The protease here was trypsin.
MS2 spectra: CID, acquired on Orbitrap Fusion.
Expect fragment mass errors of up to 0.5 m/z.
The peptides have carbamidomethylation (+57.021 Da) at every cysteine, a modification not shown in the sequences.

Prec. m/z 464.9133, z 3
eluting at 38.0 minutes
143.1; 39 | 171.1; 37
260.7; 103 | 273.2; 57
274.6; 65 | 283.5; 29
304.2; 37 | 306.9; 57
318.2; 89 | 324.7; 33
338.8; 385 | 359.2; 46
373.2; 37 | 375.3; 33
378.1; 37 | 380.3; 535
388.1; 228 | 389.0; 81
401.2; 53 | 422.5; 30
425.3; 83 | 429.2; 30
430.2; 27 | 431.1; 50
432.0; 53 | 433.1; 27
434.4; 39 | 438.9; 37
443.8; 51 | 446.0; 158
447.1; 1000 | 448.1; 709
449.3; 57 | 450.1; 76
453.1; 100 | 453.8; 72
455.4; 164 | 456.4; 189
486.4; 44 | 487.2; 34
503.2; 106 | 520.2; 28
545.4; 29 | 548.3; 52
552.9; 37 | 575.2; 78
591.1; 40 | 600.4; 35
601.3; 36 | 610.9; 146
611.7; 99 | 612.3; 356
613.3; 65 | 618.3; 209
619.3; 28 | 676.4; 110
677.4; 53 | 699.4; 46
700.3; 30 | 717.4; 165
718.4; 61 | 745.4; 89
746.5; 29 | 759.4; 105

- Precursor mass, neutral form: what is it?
  1391.718 Da, i.e. (m/z − 1.00728) × 3.

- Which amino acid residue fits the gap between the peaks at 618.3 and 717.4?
  That is a gap of 99.1, so it matches valine (V) (residue mass 99.1).

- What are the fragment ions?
  503.2: y4, 618.3: y5 +D, 717.4: y6 +V, 359.2: y6^2, 304.2: b2 +RM(+15.99), 401.2: b3 +P, 548.3: b4 +F, 676.4: b5 +Q, 338.8: b5^2, 388.1: b6^2 +V, 446.0: b7^2 +D, 373.2: a3, 619.3: y5 iso1, 677.4: b5 iso1, 718.4: y6 iso1

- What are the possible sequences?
  RM(+15.99)PFQVDNTLR (near certain)

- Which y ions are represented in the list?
  y4, y5 and y6.

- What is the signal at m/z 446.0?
  The m/z 446.0 peak is b7^2, meaning the first 7 residues (RMPFQVD), charge 2+.